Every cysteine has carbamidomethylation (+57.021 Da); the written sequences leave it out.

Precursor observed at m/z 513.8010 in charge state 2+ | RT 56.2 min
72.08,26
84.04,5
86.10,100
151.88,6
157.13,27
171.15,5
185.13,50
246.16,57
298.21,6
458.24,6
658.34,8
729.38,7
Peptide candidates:
- LALAVTPDAR [confident]
Modified residues: none
Neutral mass: 1025.587 Da
Assignments:
y2	246.16
y4	458.24
y7	729.38
b2	185.13
b3	298.21
a2	157.13
Imm-V	72.08
Imm-L/I	86.10

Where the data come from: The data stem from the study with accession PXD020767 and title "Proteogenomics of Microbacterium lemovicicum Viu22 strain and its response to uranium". Sample organism: Microbacterium sp. LEw-1055. Recorded for this sample: strain: Viu22. The digestion used trypsin. Acquisition instrument: Q Exactive HF.